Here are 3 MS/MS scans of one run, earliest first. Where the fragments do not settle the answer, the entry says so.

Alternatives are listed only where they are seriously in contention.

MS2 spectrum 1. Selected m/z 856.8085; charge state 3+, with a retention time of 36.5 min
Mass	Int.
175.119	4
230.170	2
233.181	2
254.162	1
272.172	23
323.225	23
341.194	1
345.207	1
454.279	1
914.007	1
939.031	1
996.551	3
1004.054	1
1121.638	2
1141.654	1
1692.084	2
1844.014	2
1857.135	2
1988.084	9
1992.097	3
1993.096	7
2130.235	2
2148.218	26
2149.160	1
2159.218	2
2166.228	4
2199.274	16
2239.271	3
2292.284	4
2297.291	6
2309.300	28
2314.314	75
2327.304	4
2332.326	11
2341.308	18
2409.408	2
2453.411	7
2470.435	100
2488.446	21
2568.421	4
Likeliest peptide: not identified
Observed mass: 2567.404 Da

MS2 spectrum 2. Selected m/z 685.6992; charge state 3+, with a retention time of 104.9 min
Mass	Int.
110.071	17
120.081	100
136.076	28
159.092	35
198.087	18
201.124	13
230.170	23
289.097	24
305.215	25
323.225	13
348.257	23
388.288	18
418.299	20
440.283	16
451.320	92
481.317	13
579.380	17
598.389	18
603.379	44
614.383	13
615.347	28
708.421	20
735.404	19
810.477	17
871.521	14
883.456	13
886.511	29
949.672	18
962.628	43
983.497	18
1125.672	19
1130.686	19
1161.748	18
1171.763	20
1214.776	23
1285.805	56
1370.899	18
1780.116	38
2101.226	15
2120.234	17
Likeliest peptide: no reliable match
Observed mass: 2054.076 Da

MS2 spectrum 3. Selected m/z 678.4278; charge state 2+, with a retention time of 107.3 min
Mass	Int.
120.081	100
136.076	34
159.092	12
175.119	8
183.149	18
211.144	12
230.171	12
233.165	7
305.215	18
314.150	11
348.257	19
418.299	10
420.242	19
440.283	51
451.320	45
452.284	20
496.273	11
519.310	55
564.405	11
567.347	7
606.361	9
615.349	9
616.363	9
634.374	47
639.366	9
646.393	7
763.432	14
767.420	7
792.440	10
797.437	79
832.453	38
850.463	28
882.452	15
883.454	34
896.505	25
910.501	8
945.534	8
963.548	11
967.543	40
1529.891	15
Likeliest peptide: unidentified
Observed mass: 1354.841 Da

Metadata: Sampled organism(s): Rattus norvegicus. Experimental condition: material: hippocampus; time: young adult (8 weeks old at start); tmt mix: ethanol gavage and water gavage rats; fraction: 3. Protease used: trypsin. Instrument | Q Exactive HF.